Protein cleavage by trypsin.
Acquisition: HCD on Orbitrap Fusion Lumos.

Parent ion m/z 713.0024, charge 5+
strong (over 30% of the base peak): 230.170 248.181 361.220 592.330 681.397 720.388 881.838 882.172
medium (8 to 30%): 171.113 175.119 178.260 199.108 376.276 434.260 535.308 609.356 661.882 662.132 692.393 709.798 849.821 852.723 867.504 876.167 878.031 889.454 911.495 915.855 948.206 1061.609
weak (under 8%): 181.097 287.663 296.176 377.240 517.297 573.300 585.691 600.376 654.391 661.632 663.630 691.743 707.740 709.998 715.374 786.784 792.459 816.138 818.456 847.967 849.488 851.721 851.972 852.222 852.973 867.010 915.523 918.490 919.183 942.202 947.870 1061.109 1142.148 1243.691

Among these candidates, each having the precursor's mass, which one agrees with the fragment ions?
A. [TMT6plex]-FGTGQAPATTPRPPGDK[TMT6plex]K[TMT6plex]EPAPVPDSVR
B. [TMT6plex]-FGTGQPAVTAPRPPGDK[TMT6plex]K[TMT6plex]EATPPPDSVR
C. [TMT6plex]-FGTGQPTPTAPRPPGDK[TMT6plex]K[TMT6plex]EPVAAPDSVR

Option C. Counting the matched b and y ions gives 9 for A, 10 for B and 19 for C.

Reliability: confident, 99%
Explained peaks: [(175.12, "y1"), (230.17, "cleaved tag"), (361.22, "y3"), (377.24, "b1"), (434.26, "b2"), (517.30, "b3-H2O"), (535.31, "b3"), (573.30, "y5"), (585.69, "y12+++"), (592.33, "b4"), (692.39, "a5"), (707.74, "y16+++"), (715.37, "y7"), (720.39, "b5"), (849.49, "y20+++"), (849.82, "y20+++ isotope"), (878.03, "y12++"), (881.84, "y21+++"), (882.17, "y21+++ isotope"), (911.50, "y9"), (915.52, "y22+++"), (915.86, "y22+++ isotope"), (918.49, "b7"), (947.87, "y23+++"), (1061.11, "y16++"), (1061.61, "y16++ isotope")]